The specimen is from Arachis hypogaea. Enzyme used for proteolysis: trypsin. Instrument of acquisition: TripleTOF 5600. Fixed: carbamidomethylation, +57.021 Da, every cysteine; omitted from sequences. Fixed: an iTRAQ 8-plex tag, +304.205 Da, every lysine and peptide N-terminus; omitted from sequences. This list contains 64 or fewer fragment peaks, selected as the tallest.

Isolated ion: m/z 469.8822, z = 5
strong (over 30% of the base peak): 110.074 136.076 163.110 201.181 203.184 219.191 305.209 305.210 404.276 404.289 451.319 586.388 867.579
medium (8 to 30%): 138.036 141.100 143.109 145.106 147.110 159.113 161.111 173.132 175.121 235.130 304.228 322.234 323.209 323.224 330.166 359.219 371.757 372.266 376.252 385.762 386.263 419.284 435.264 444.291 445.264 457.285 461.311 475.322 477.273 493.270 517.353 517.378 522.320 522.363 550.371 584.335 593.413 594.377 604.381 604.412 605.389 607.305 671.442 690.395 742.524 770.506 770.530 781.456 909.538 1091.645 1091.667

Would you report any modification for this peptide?
No modifications to list.

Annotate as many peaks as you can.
{"451.319": "y1 +K", "461.311": "b1 +R", "671.442": "b3 +PL", "770.530": "b4 +V", "385.762": "b4(2+)", "867.579": "b5 +P", "1091.667": "b7 +HS", "445.264": "b9(3+) +IE", "742.524": "a4", "110.074": "immonium H", "305.210": "intact tag"}

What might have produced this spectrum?
RPLVPHSIEVPHEVK
Confidence: strong, 95%
Not ruled out: nothing close